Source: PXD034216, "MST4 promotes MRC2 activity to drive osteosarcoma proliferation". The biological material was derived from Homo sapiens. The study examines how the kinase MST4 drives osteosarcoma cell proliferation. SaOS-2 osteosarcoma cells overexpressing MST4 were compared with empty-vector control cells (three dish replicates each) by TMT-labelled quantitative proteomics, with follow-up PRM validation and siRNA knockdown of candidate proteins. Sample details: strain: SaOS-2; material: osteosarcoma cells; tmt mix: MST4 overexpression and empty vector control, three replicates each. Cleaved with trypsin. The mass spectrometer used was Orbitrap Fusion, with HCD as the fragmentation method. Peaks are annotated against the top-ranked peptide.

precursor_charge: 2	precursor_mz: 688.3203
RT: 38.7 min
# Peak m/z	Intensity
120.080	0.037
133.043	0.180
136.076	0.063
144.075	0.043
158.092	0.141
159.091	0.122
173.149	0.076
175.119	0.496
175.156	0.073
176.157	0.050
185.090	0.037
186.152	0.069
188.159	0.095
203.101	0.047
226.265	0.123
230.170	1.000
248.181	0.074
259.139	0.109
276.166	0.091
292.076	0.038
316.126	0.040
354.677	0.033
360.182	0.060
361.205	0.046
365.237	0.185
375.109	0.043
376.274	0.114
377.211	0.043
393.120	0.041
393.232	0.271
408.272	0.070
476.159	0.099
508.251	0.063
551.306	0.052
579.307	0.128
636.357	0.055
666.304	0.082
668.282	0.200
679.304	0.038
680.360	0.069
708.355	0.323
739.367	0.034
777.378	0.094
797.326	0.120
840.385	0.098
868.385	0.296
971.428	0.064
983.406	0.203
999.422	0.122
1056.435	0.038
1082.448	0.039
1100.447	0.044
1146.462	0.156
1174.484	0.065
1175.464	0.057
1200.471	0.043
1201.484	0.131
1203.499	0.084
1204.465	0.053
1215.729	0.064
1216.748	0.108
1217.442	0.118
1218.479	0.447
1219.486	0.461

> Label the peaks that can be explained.
175.119 (y1 +R), 276.166 (y2 +T), 377.211 (y3 +T), 508.251 (y4 +M), 668.282 (y5 +C[+57.0215]), 797.326 (y6 +E), 983.406 (y7 +W), 393.232 (b1 +[+229.1629]-Y), 579.307 (b2 +W), 708.355 (b3 +E), 868.385 (b4 +C[+57.0215]), 999.422 (b5 +M), 158.092 (y1-NH3), 259.139 (y2-NH3), 360.182 (y3-NH3), 1082.448 (b6-H2O), 365.237 (a1), 680.360 (a3), 840.385 (a4), 971.428 (a5), 679.304 (precursor-H2O++), 476.159 (WEC[+57.0215] internal), 133.043 (immonium C(cam)), 136.076 (immonium Y), 159.091 (immonium W), 230.170 (whole tag)

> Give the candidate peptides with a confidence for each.
[+229.1629]-YWEC[+57.0215]MTTR - almost certain

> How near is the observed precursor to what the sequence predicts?
Theoretical m/z = 688.3204, thus error = -0.2 ppm.